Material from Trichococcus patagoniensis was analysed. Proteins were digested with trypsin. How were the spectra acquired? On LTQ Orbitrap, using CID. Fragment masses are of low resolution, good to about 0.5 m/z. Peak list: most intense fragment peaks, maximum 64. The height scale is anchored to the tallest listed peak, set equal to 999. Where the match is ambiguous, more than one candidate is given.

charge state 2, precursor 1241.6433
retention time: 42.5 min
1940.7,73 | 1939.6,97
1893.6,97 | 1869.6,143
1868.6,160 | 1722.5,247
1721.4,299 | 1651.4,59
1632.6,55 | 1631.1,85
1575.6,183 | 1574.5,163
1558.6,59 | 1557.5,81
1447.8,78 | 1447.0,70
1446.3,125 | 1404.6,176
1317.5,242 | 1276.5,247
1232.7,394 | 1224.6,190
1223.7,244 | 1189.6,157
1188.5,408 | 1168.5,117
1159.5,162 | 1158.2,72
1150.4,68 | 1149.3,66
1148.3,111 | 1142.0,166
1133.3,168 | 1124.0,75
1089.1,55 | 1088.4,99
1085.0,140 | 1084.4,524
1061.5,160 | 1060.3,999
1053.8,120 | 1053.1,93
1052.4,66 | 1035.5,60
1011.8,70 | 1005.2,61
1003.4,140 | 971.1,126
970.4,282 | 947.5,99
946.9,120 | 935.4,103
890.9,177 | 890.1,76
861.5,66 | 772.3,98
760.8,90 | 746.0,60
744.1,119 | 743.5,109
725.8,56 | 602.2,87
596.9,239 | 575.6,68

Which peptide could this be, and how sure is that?
QADVEAFFQEEKPEYVIVAAAK
Certainty: high, 99%
Other candidates: nothing close

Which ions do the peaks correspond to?
1060.3: y10; 1084.4: y19^2; 1188.5: y11; 1232.7: prec-H2O^2; 970.4: y17^2; 1317.5: y12; 1575.6: y14+i; 1142.0: y20^2; 1574.5: y14; 1189.6: y11+i; 744.1: b7-NH3; 1168.5: b21^2 or y21-H2O^2; 1148.3: b10-NH3; 1893.6: b16-NH3; 1557.5: y14-NH3; 890.1: b8-H2O; 1149.3: b10-NH3+i; 861.5: y15^2; 1558.6: y14-NH3+i

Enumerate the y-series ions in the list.
y10, y11, y12, y14, y15, y17, y19 and y20.

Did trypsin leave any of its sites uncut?
Zero missed sites.

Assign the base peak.
m/z 1060.3 is labelled y10, which refers to the last 10 residues (PEYVIVAAAK), charge 1+.

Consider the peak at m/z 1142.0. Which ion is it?
At m/z 1142.0 the ion is y20^2, which denotes the last 20 residues (DVEAFFQEEKPEYVIVAAAK), charge 2+.